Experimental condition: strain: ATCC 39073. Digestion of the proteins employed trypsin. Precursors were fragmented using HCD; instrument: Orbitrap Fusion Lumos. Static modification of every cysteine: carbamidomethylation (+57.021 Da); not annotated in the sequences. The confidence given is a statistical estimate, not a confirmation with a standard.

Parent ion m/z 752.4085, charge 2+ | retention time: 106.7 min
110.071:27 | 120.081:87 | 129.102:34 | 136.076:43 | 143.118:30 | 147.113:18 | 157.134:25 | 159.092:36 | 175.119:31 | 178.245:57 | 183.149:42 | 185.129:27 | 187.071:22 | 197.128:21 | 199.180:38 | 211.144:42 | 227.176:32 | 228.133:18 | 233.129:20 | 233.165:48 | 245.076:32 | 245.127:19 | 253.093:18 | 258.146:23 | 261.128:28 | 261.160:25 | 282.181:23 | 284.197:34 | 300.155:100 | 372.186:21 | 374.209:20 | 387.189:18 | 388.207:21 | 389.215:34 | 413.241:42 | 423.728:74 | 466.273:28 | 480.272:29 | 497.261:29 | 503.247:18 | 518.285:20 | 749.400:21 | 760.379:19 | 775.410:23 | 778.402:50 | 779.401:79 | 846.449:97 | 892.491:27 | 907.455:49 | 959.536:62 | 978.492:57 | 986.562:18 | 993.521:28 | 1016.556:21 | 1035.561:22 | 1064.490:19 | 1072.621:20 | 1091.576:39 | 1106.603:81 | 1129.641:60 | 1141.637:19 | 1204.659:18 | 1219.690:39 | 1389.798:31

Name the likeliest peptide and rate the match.
DAILLAFEEINQK, 99%

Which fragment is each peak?
| m/z | ion |
|---|---|
| 147.113 | y1 |
| 389.215 | y3 |
| 760.379 | y6 |
| 907.455 | y7 |
| 978.492 | y8 |
| 1091.576 | y9 |
| 1204.659 | y10 |
| 187.071 | b2 |
| 300.155 | b3 |
| 413.241 | b4 |
| 129.102 | y1-H2O |
| 258.146 | y2-NH3 |
| 372.186 | y3-NH3 |
| 120.081 | F immonium |

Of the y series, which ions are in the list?
y1, y3, y6, y7, y8, y9 and y10.